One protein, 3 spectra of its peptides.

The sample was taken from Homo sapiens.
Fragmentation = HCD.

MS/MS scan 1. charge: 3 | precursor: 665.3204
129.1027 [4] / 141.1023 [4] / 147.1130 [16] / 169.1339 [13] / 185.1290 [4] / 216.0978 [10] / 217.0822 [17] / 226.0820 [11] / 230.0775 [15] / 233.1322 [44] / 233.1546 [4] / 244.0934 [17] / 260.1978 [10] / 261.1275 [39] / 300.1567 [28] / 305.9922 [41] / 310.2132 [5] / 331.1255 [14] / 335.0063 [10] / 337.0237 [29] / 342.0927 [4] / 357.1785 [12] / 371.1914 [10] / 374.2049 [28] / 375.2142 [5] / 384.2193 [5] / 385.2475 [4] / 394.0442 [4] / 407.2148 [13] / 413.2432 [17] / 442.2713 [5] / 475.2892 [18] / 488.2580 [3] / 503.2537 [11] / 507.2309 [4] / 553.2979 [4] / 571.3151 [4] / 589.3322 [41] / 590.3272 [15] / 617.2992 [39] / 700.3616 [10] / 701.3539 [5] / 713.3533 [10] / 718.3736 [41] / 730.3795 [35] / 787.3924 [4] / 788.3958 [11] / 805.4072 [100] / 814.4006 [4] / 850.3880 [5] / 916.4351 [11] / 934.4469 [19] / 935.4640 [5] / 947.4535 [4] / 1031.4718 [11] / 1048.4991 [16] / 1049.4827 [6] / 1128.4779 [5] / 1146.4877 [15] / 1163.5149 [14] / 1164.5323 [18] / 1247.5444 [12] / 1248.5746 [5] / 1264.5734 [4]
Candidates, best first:
  M(+15.99)LLENLTDNESENTNLK (99%)
Fragment ions: 129.1027 is y1-H2O+, 147.1130 is y1+, 216.0978 is NT internal, 217.0822 is TD internal, 226.0820 is EN-H2O internal, 230.0775 is DN internal, 233.1322 is a2+, 244.0934 is EN internal, 260.1978 is y2+, 261.1275 is b2+, 310.2132 is b3-CH4SO+, 331.1255 is TDN internal, 357.1785 is LEN internal, 475.2892 is y4+, 503.2537 is b4+, 553.2979 is b5-CH4SO+, 571.3151 is y5-H2O+, 589.3322 is y5+, 617.2992 is b5+, 700.3616 is y6-H2O+, 701.3539 is y6-NH3+, 713.3533 is b6-NH3+, 718.3736 is y6+, 730.3795 is b6+, 787.3924 is y7-H2O+, 805.4072 is y7+, 814.4006 is b7-NH3+, 916.4351 is y8-H2O+, 934.4469 is y8+, 1031.4718 is y9-NH3+, 1048.4991 is y9+, 1146.4877 is y10-NH3+, 1163.5149 is y10+, 1247.5444 is y11-NH3+, 1264.5734 is y11+

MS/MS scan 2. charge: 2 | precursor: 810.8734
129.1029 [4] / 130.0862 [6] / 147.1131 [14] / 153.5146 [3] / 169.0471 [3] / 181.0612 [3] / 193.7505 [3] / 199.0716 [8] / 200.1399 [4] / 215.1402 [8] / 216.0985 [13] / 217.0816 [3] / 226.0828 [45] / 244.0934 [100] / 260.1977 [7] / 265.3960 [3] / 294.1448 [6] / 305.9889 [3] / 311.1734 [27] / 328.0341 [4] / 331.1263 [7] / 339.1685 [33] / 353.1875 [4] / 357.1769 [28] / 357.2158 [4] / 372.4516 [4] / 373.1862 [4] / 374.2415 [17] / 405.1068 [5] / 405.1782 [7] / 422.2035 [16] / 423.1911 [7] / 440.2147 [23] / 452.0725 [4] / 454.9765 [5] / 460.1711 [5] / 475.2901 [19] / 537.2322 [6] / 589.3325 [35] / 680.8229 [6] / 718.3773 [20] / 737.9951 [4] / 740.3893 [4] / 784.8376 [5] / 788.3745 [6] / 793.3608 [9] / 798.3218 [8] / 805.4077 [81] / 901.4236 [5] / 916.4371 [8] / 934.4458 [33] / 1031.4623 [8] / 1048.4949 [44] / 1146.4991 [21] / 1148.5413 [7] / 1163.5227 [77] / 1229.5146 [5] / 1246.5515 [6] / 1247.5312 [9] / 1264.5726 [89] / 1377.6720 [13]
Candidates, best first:
  ENLTDNESENTNLK (99%)
Fragment ions: 129.1029 is y1-H2O+, 130.0862 is y1-NH3+, 147.1131 is y1+, 199.0716 is TD-H2O internal, 215.1402 is LT internal, 216.0985 is a2+, 217.0816 is TD internal, 226.0828 is b2-H2O+, 244.0934 is b2+, 260.1977 is y2+, 331.1263 is TDN internal, 339.1685 is b3-H2O+, 357.1769 is b3+, 357.2158 is y3-NH3+, 374.2415 is y3+, 440.2147 is b4-H2O+, 460.1711 is TDNE internal, 475.2901 is y4+, 589.3325 is y5+, 680.8229 is y12-NH3++, 718.3773 is y6+, 788.3745 is y7-NH3+, 798.3218 is b7-H2O+, 805.4077 is y7+, 916.4371 is y8-H2O+, 934.4458 is y8+, 1031.4623 is y9-NH3+, 1048.4949 is y9+, 1146.4991 is y10-NH3+, 1163.5227 is y10+, 1246.5515 is y11-H2O+, 1247.5312 is y11-NH3+, 1264.5726 is y11+

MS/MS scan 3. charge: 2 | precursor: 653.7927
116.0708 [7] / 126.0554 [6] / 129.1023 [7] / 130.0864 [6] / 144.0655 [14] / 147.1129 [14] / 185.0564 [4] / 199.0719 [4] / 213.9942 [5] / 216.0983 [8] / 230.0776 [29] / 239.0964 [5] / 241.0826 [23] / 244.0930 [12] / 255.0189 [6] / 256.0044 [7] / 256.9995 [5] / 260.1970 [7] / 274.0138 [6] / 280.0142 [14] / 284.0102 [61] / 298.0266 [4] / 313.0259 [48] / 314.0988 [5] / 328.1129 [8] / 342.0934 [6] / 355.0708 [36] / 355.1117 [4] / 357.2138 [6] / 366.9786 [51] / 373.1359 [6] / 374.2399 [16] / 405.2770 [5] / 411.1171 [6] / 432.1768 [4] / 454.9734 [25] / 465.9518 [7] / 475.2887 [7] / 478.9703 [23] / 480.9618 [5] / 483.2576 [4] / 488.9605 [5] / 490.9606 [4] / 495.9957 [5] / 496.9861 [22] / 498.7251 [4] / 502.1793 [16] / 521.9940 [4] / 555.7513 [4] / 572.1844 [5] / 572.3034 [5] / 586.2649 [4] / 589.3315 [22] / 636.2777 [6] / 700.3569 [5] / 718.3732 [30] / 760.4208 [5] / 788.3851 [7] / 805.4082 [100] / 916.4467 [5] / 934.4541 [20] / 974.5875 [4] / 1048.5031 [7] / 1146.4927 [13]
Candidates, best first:
  (+42.01)-TDNESENTNLK (99%)
Fragment ions: 116.0708 is a1+, 129.1023 is y1-H2O+, 130.0864 is y1-NH3+, 144.0655 is b1+, 147.1129 is y1+, 216.0983 is NT internal, 230.0776 is DN internal, 241.0826 is b2-H2O+, 244.0930 is NE internal, 260.1970 is y2+, 357.2138 is y3-NH3+, 373.1359 is b3+, 374.2399 is y3+, 432.1768 is SENT internal, 475.2887 is y4+, 502.1793 is b4+, 572.1844 is b5-NH3+, 572.3034 is y5-NH3+, 589.3315 is y5+, 700.3569 is y6-H2O+, 718.3732 is y6+, 788.3851 is y7-NH3+, 805.4082 is y7+, 916.4467 is y8-H2O+, 934.4541 is y8+, 1146.4927 is y10-NH3+

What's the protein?
Protein BCAP (ODF2L, Q9ULJ1).

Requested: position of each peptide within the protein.
MLLENLTDNESENTNLK (132-148), ENLTDNESENTNLK (135-148), TDNESENTNLK (138-148).

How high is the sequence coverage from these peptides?
17 of the 636 residues, or 3%.